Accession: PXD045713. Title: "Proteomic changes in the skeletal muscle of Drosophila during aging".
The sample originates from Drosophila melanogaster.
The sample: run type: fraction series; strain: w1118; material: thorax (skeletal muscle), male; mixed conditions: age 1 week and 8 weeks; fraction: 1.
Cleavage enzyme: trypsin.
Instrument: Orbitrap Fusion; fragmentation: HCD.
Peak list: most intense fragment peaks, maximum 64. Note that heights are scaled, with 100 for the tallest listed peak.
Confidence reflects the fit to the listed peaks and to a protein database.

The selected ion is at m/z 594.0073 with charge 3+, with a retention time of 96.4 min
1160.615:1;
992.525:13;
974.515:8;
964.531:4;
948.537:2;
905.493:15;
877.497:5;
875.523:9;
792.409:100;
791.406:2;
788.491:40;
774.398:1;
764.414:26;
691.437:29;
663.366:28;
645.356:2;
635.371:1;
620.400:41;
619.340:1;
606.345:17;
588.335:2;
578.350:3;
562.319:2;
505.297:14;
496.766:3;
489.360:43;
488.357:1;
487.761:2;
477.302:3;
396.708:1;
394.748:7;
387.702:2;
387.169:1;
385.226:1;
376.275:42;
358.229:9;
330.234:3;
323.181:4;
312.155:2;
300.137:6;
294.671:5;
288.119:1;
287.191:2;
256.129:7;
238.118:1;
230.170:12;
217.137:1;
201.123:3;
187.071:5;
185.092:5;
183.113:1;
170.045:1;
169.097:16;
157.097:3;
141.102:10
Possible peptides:
1. (tmt)-GAFTGEISPAMLK(tmt): 99%
Mods: a TMT 6/10/11-plex tag on the N-terminus and a TMT 6/10/11-plex tag on K13
Monoisotopic mass: 1779.0006 Da
Backbone bonds with an ion: 12 of 12
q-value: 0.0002
Protein match: Triosephosphate isomerase (Tpi, P29613)
Organism: Drosophila melanogaster
Residues the ladder does not order: none
Annotated peaks:
- internal PA-CO, 141.102
- internal SP-CO, 157.097
- internal PA, 169.097
- internal IS-H2O, 183.113
- internal SP, 185.092
- internal GE, 187.071
- internal IS, 201.123
- intact tag, 230.170
- internal SPA-H2O, 238.118
- internal SPA, 256.129
- b1, 287.191
- internal TGE, 288.119
- internal PAM, 300.137
- a2, 330.234
- b2, 358.229
- y1, 376.275
- internal SPAM, 387.169
- y5^2+, 394.748
- a3, 477.302
- y2, 489.360
- b3, 505.297
- a4, 578.350
- prec-NH3^3+, 588.335
- b4, 606.345
- y3, 620.400
- a5, 635.371
- b5-H2O, 645.356
- b5, 663.366
- y4, 691.437
- a6, 764.414
- b6-H2O, 774.398
- y5, 788.491
- b6, 792.409
- y6, 875.523
- a7, 877.497
- b7, 905.493
- a8, 964.531
- b8-H2O, 974.515
- b8, 992.525
- b10, 1160.615